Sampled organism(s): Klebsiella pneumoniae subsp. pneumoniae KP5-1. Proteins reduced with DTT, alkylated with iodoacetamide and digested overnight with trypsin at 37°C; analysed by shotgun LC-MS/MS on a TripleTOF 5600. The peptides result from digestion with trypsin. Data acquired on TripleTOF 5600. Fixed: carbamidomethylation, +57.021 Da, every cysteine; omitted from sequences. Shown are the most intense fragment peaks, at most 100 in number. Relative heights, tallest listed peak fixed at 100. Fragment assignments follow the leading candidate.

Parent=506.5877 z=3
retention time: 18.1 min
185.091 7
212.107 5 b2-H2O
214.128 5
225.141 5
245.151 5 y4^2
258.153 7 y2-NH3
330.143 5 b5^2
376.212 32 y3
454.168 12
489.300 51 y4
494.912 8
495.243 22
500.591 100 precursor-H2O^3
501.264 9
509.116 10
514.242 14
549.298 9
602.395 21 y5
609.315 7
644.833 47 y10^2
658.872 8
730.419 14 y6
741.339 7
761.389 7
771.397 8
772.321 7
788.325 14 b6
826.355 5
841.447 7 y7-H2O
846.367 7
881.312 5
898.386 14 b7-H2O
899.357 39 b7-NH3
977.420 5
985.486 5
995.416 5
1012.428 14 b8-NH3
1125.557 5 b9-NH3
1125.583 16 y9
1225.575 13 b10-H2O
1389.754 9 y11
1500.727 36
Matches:
1. QTYEHEQLITQK: 0.99
PTMs: none
Theoretical neutral mass: 1516.7522 Da
Mass error: -7.2 ppm
Intensity explained: 66%
Cleavages seen: 8 of 11
Residues the ladder does not order: E4-H5, T10-K12